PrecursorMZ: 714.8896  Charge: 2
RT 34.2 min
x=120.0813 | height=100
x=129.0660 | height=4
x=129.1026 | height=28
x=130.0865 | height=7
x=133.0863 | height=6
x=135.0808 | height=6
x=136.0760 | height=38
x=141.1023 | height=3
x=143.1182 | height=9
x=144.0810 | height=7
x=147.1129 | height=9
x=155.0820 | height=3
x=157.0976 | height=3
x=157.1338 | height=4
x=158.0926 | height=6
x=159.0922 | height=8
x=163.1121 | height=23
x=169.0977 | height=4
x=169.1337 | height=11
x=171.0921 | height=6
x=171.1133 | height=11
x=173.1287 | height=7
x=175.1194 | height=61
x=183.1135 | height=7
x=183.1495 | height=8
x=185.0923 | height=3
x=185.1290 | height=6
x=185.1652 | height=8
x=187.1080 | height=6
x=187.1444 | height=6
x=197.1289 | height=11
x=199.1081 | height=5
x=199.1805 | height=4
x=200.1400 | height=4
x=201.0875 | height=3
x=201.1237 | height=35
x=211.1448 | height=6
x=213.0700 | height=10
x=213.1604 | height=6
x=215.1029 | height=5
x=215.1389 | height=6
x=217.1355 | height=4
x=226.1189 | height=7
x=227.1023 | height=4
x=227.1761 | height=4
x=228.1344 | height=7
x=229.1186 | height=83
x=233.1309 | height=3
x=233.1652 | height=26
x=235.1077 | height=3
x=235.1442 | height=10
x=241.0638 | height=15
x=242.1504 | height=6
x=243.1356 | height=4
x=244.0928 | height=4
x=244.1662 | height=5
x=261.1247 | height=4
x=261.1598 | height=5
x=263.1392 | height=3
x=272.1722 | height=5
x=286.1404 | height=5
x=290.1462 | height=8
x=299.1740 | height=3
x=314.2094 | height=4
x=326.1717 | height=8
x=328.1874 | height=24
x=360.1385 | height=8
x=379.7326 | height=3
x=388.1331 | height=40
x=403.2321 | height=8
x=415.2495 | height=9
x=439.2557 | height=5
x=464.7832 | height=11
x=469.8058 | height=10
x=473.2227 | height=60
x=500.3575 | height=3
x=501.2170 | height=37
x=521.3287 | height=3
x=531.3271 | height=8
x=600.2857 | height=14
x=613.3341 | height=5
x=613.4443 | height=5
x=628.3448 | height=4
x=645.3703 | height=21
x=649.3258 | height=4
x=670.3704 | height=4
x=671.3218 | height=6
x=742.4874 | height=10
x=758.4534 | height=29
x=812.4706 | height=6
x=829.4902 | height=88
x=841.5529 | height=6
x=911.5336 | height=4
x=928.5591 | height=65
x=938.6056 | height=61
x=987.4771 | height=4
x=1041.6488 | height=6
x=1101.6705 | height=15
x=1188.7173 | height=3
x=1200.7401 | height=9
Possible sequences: {"C[Pyro-carbamidomethyl]PFIVALNKIDR": 0.75, "something else": 0.25}
Explained peaks: 120.0813 (imm(F)) | 829.4902 (y7) | 229.1186 (internal-ID) | 928.5591 (y8) | 175.1194 (y1) | 473.2227 (a4) | 388.1331 (b3) | 501.2170 (b4) | 201.1237 (internal-ID-CO) | 758.4534 (y6) | 233.1652 (internal-FI-CO) | 645.3703 (y5) | 241.0638 (b2) | 600.2857 (b5) | 464.7832 (y8^2) | 171.1133 (internal-VA) | 213.0700 (a2) | 143.1182 (internal-VA-CO) | 415.2495 (y7^2) | 403.2321 (y3) | 531.3271 (y4) | 360.1385 (a3) | 290.1462 (y2) | 185.1652 (internal-IV-CO) | 228.1344 (internal-LN) | 213.1604 (internal-IV) | 671.3218 (b6) | 812.4706 (y7-NH3) | 185.1290 (internal-AL) | 158.0926 (y1-NH3) | 1041.6488 (y9) | 261.1598 (internal-FI) | 911.5336 (y8-NH3) | 157.1338 (internal-AL-CO) | 200.1400 (internal-LN-CO) | 628.3448 (y5-NH3) | 299.1740 (internal-ALN) | 521.3287 (y9^2) | 379.7326 (y6^2) | 1188.7173 (y10)

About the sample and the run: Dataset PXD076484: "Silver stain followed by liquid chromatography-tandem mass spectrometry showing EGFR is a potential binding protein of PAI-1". Sample from Homo sapiens. Experimental condition: strain: Panc-1; material: pancreatic ductal adenocarcinoma cells; treatment: pull-down with bait Flag-PAI-1; extract: anti-Flag immunoprecipitate. Proteolysis: trypsin. Instrument used: Q Exactive Plus. Fragmentation used: HCD.